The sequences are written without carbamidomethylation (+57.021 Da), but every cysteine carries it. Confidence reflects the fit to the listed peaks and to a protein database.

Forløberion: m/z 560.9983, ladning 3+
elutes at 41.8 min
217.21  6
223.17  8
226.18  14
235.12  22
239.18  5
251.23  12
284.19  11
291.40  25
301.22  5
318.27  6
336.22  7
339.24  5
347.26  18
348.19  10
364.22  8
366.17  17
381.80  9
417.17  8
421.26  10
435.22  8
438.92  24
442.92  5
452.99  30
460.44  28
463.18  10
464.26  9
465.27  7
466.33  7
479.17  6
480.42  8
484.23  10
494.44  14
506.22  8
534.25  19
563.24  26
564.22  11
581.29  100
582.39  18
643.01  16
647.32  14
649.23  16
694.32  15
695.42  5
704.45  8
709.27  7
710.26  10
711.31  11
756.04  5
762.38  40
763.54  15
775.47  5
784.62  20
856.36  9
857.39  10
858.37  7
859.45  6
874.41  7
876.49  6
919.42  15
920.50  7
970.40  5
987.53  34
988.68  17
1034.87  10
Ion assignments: y3+ +TVK at 347.26 | y4+ +H at 484.23 | y5+ +P at 581.29 | y6+ +I at 694.32 | y8+ +PQ at 919.42 | y8++ at 460.44 | y11++ +HID at 643.01 | y13++ +LI at 756.04 | y14++ +G at 784.62 | b3+ +LGL at 284.19 | b5+ +IH at 534.25 | b6+ +I at 647.32 | b7+ +D at 762.38 | b7++ at 381.80 | b8+ +P at 859.45 | b9+ +Q at 987.53 | b9++ at 494.44 | y5-H2O+ at 563.24 | y14-H2O++ at 775.47 | b8-H2O++ at 421.26 | y5+ isotope at 582.39 | y6+ isotope at 695.42 | b7+ isotope at 763.54 | y8+ isotope at 920.50 | b9+ isotope at 988.68
Peptide: LGLIHIDPQIPHTVK (99%)
Error: +0.5 ppm; Share of listed intensity explained: 54%; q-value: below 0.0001; From protein: Amidohydrolase AmhX (amhX, P54983); Protein's organism: Bacillus subtilis; Residues whose order the peaks leave open: T13-K15

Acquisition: Biological source: Bacillus subtilis subsp. subtilis NCIB 3610 = ATCC 6051 = DSM 10. Experimental condition: strain: NCIB 3610; material: pellicle biofilm cells; time: 28 h. Digested with trypsin. The method of fragmentation was HCD. Fragments were measured at unit resolution, so match them within 0.5 m/z.